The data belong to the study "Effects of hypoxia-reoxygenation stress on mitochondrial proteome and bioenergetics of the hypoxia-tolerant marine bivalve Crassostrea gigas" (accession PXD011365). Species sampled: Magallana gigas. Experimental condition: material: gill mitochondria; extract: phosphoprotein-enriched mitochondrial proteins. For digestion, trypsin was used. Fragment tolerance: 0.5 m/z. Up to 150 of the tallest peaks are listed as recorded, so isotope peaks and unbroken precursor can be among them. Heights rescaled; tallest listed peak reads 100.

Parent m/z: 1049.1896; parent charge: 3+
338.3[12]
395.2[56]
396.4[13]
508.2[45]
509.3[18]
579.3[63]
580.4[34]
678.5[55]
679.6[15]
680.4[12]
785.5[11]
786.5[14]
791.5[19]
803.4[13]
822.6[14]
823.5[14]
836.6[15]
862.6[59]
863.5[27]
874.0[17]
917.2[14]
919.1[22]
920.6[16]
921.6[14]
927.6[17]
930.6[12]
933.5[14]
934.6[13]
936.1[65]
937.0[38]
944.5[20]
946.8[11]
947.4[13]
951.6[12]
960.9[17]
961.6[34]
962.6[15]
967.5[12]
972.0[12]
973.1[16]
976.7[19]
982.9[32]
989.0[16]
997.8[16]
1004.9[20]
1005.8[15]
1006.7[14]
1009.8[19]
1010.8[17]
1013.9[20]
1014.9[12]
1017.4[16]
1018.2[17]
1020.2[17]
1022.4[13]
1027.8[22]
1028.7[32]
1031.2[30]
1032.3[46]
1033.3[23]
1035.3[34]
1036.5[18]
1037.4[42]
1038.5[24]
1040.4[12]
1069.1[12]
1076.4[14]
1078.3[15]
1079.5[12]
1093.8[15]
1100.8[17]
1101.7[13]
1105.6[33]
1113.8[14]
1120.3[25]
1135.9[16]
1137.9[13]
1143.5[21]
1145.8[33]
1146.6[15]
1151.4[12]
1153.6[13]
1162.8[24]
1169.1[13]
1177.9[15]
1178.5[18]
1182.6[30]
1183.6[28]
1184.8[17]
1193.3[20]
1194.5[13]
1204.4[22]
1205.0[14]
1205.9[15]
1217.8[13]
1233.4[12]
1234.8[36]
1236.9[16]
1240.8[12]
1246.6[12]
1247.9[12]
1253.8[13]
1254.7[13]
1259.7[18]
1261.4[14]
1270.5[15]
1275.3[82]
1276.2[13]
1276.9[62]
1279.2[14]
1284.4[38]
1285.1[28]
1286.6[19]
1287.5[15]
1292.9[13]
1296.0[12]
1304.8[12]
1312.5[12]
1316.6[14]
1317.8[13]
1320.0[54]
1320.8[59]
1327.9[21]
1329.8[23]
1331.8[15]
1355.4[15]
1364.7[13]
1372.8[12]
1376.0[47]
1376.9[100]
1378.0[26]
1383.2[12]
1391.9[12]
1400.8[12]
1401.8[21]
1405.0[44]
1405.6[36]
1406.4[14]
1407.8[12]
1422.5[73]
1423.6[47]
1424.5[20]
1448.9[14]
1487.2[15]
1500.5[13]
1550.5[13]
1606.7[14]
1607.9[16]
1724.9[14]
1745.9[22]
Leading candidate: NFDEQDIVDQAFPLIFAFDEIVALGYR
How sure: 0.99
Theoretical neutral mass: 3144.5444 Da
Precursor error: +0.8 ppm
Share of listed intensity explained: 37%
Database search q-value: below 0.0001
Precursor neutral mass: 3144.547 Da
Stretches of unproven order: N1-E4, Q5-V8, P13-I15, F18-D19, Y26-R27
Fragment assignments: y2 338.3, y3 395.2, y3 iso1 396.4, y4 508.2, y4 iso1 509.3, y5 579.3, y6 678.5, y6 iso1 679.6, y7 791.5, y15(2+) 862.6, y8 920.6, y16(2+) 936.1, b8 961.6, b8 iso1 962.6, b17(2+) 982.9, y9 or y18(2+) 1035.3, b9 1076.4, b19(2+) 1113.8, y10 1182.6, y10 iso1 1183.6, b10 1204.4, b21(2+) 1234.8, y11 1253.8, b22-18(2+) or b11 1275.3, b22(2+) 1284.4, b23(2+) 1320.0, y23(2+) 1320.8, b24(2+) 1376.0, y12 1400.8, b25(2+) 1405.0, b12-17 1405.6, b12 1422.5, b12 iso1 1423.6, b15 1745.9